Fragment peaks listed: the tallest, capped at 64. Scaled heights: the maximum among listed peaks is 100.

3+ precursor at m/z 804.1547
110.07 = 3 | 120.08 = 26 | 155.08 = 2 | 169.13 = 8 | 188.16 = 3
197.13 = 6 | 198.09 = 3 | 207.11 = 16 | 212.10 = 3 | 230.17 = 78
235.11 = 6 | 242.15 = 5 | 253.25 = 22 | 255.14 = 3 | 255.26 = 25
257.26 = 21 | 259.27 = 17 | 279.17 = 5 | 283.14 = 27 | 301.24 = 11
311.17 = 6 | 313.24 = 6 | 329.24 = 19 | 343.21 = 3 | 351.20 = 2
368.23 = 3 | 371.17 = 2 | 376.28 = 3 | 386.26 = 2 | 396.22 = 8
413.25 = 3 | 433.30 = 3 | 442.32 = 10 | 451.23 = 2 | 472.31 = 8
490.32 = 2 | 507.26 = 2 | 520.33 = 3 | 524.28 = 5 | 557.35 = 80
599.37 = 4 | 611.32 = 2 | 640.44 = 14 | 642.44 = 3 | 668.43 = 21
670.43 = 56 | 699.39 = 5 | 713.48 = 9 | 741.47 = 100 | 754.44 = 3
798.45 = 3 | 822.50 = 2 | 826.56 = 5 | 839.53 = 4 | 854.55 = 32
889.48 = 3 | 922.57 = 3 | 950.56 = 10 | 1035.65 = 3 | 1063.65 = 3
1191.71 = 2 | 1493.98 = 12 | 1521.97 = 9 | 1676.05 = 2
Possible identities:
- [+229.1629]-VLDLAIPVNK[+229.1629]PGQLQSFL - 99%
Mods: a TMT 6/10/11-plex tag on the N-terminus and a TMT 6/10/11-plex tag on K10
Precursor mass error: +0.9 ppm
Intensity explained: 76%
Cleavages seen: 9 of 17
Precursor neutral mass: 2409.442 Da
Cleavage: one end was not made by the enzyme
Order taken from the database: P7-K10, P11-G12, Q13-S16, F17-L18
Explained peaks: y2 +FL 279.17; y8 889.48; b1 +[+229.1629]-V 329.24; b2 +L 442.32; b3 +D 557.35; b4 +L 670.43; b5 +A 741.47; b6 +I 854.55; b10 1521.97; b12 +PG 1676.05; a1 301.24; a4 642.44; a5 713.48; a6 826.56; a10 1493.98; internal PG 155.08; internal PV-CO 169.13; internal PV 197.13; internal SF-CO 207.11; internal SF 235.11; internal QL 242.15; internal PGQ 283.14; internal PVN 311.17; internal PGQL 396.22; internal NK[+229.1629] 472.31; internal PGQLQ 524.28; internal PGQLQS 611.32; internal PVNK[+229.1629] 668.43; internal PVNK[+229.1629]PG 822.50; F immonium 120.08; cleaved tag 230.17

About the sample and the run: The sample is from Lathyrus oleraceus subsp. oleraceus. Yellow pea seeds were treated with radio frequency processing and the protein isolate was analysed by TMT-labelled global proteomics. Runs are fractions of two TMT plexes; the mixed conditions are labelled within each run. Recorded for this sample: material: seed protein isolate. Protease: trypsin. Instrument | Q Exactive.